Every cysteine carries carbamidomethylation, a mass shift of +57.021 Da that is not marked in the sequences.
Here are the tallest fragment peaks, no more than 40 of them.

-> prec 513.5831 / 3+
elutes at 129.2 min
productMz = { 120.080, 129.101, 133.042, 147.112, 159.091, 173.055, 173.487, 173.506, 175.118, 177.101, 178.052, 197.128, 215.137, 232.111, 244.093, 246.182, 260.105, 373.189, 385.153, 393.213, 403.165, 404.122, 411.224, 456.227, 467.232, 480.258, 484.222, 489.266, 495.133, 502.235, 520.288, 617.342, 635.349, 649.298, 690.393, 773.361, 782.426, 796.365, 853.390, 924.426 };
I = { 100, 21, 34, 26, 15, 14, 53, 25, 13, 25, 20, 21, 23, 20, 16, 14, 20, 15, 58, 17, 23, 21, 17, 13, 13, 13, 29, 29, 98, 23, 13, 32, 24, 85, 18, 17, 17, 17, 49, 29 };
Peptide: EICVLAGFCNEVK
Posterior probability: 99%
Alternatives: none close
PTMs: only the fixed ones | Molecular formula: C66H107N17O21S2 | Calculated mass: 1537.7269 Da | Matched intensity: 58% | Backbone bonds with an ion: 9 of 12 | Source protein: Prosaposin (Psap, Q61207) | Neutral mass: 1537.727 Da | Residues whose order the peaks leave open: E1-C3, N10-E11
Ions assigned: imm(F) (120.080) | y1-H2O (129.101) | imm(C(cam)) (133.042) | y1 (147.112) | a2 (215.137) | int. CV-CO (232.111) | int. NE (244.093) | y2 (246.182) | int. CV (260.105) | int. ICV (373.189) | b3-H2O (385.153) | b3 (403.165) | int. CNE (404.122) | b4-H2O (484.222) | y4 (489.266) | b4 (502.235) | y5 (649.298) | y6 (796.365) | y7 (853.390) | y8 (924.426)

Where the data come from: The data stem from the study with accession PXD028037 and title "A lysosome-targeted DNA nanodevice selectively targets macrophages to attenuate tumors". The sample derives from Mus musculus. The protease here was trypsin. Spectra were acquired by HCD fragmentation; the instrument was Orbitrap Fusion Lumos.